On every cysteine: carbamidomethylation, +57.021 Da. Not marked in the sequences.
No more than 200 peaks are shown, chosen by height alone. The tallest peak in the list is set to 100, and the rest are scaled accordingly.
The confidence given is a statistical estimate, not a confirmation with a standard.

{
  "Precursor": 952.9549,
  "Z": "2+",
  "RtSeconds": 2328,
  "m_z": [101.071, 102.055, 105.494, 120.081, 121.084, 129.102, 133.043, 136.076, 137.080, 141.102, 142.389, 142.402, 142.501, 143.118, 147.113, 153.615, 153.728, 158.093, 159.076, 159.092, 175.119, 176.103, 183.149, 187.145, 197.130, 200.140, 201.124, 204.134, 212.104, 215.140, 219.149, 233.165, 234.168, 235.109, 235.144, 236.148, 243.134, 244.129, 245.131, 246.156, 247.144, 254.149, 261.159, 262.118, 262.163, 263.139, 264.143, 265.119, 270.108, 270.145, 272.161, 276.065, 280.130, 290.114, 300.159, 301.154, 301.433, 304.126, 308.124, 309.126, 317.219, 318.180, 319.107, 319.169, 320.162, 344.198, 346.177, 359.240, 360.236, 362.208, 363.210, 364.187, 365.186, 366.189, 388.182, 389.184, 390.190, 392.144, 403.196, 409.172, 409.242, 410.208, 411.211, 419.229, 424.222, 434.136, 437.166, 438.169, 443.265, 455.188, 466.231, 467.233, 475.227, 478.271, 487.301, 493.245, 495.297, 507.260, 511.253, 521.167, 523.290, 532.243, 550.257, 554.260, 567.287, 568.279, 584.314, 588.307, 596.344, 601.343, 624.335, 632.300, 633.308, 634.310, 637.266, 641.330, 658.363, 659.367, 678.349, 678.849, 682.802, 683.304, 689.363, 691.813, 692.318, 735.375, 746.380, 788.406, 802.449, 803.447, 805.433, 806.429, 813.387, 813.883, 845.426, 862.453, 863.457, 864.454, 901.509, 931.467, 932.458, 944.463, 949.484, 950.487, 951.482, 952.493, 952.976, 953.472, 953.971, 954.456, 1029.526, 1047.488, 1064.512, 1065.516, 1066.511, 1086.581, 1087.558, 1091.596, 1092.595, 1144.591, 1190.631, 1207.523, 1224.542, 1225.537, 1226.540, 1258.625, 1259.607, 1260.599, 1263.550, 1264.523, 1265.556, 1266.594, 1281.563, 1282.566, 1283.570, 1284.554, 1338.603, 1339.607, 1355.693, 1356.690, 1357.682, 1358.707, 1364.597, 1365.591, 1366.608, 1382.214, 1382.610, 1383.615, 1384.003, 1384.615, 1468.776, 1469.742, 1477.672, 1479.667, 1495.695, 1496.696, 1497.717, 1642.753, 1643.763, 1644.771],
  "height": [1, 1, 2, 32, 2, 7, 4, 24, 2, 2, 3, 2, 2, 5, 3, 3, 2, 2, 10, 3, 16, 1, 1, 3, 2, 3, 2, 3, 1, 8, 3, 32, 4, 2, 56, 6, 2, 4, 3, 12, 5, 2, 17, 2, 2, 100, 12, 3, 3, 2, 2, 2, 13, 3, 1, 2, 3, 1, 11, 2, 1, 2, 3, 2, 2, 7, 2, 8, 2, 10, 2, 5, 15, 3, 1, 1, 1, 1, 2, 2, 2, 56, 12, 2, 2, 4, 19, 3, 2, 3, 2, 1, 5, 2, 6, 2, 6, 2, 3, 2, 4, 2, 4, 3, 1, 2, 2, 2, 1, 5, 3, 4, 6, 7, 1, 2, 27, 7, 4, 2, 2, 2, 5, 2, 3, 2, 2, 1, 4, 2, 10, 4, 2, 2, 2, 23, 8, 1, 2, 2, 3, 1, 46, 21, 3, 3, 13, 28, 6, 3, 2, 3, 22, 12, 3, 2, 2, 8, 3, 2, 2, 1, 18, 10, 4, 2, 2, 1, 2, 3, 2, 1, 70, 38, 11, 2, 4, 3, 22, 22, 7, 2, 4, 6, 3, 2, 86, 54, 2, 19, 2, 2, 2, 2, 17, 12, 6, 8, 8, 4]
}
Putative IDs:
1. YVFITGCDSGFGNQLAR | confident, 99%
Elemental formula: C84H125N23O26S; Theoretical neutral mass: 1903.8887 Da; Error: +3.4 ppm; Intensity explained: 72%; Cleavages seen: 15 of 16; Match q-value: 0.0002; Order not fixed by the main ion series: Y1-V2
Peak annotations:
175.119: y1
246.156: y2
359.240: y3
487.301: y4
601.343: y5
658.363: y6
805.433: y7
862.453: y8
949.484: y9
1064.512: y10
1224.542: y11
1281.563: y12
1382.610: y13
691.813: y13++
1495.695: y14
1642.753: y15
263.139: b2
410.208: b3
523.290: b4
624.335: b5
158.093: y1-NH3
584.314: y5-NH3
641.330: y6-NH3
788.406: y7-NH3
845.426: y8-NH3
931.467: y9-H2O
932.458: y9-NH3
1047.488: y10-NH3
1207.523: y11-NH3
1263.550: y12-H2O
1364.597: y13-H2O
1365.591: y13-NH3
682.802: y13-H2O++
235.144: a2
495.297: a4
596.344: a5
159.076: int(TG)
187.145: int(IT-CO)
197.130: int(IT-H2O)
215.140: int(IT)
219.149: int(VF-CO)
233.165: int(FI-CO)
247.144: int(VF)
254.149: int(ITG-H2O)
261.159: int(FI)
262.118: int(GFG)
272.161: int(ITG)
276.065: int(CD)
319.107: int(TGC)
344.198: int(FIT-H2O)
362.208: int(FIT)
419.229: int(FITG)
434.136: int(TGCD)
101.071: immonium Q
120.081: immonium F
133.043: immonium C(cam)
136.076: immonium Y
121.084: immonium F M+1
137.080: immonium Y M+1
234.168: int(FI-CO) M+1
236.148: a2 M+1
262.163: int(FI) M+1
264.143: b2 M+1
363.210: int(FIT) M+1
411.211: b3 M+1
659.367: y6 M+1
683.304: y13-H2O++ M+1
692.318: y13++ M+1
806.429: y7 M+1
863.457: y8 M+1
864.454: y8 M+2
950.487: y9 M+1
951.482: y9 M+2
952.493: y9 M+3
1065.516: y10 M+1
1066.511: y10 M+2
1225.537: y11 M+1
1226.540: y11 M+2
1282.566: y12 M+1
1283.570: y12 M+2
1383.615: y13 M+1
1384.615: y13 M+2
1496.696: y14 M+1
1643.763: y15 M+1
1644.771: y15 M+2

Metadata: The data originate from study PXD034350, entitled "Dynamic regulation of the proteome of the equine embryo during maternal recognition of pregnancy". Material from Equus caballus was analysed. Digested with trypsin. Peptides were fragmented with HCD and the spectra were recorded on Q Exactive HF.